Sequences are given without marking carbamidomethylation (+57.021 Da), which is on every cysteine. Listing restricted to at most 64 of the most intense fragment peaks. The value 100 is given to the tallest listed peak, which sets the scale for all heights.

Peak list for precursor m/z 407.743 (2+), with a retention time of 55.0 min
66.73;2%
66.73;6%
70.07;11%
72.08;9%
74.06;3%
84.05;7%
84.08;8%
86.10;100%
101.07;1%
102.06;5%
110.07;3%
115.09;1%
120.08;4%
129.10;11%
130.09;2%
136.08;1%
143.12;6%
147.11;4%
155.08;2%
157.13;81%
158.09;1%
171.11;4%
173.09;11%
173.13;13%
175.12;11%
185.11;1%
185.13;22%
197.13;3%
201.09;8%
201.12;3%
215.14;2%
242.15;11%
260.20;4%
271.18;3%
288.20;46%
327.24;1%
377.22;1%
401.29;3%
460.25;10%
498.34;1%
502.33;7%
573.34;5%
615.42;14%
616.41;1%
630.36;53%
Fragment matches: 86.10 L/I immonium, 157.13 a2, 630.36 y6, 288.20 y2, 185.13 b2, 242.15 b3, 175.12 y1, 460.25 y4, 143.12 internal LG-CO, 573.34 y5, 171.11 internal LG, 271.18 y2-NH3, 158.09 y1-NH3
Leading candidate: ALGLGDLR
Match probability: 0.99
Lower-ranked matches: nothing close
Formula: C35H63N11O11 | Calculated monoisotopic mass: 813.4709 Da | Share of listed intensity explained: 70% | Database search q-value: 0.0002 | Protein match: Glycerol-3-phosphate acyltransferase (plsY, A1B546) | Position in protein: 25-32 | Stretches of unproven order: A1-L2, G5-D6

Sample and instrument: Sample organism: Paracoccus denitrificans PD1222. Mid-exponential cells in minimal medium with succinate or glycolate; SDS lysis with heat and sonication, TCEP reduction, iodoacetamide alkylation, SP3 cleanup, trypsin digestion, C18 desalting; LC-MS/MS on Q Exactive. Experimental condition: strain: PD1222; material: cells; time: mid-exponential phase; extract: SDS lysate, tryptic peptides (SP3). Enzyme used for proteolysis: trypsin. Spectra were acquired on Q Exactive.